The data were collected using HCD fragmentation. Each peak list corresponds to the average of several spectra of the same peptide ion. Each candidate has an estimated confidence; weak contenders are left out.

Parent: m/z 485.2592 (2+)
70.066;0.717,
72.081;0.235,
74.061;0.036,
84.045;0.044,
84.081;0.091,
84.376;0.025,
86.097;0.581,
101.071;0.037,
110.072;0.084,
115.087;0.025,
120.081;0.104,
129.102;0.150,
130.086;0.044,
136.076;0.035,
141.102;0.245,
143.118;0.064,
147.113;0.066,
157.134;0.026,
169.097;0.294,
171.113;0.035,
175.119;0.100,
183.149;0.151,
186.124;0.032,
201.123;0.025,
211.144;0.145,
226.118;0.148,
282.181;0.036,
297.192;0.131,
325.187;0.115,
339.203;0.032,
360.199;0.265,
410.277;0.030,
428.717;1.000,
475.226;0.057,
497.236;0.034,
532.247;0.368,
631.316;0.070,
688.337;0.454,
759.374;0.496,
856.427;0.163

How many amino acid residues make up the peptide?
The peptide is 10 residues long.

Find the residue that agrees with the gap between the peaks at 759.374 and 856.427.
Here the gap is 97.053, a match for proline (P) with its residue mass of 97.053.

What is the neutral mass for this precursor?
968.504 Da = 2 × (m/z − 1.00728).

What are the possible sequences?
IPAGVGN(+0.98)GQR (confidence 99%)

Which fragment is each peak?
175.119 is y1, 360.199 is y3, 475.226 is y4, 532.247 is y5, 631.316 is y6, 688.337 is y7, 759.374 is y8, 856.427 is y9, 428.717 is y9^2+, 211.144 is b2, 282.181 is b3, 339.203 is b4, 183.149 is a2, 141.102 is PA-CO internal, 169.097 is PA internal, 226.118 is PAG internal, 325.187 is PAGV internal, 497.236 is PAGVGN(+0.98) internal, 70.066 is immonium P, 72.081 is immonium V, 84.045 is immonium Q-NH3, 86.097 is immonium L/I, 101.071 is immonium Q

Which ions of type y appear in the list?
y1, y3, y4, y5, y6, y7, y8 and y9.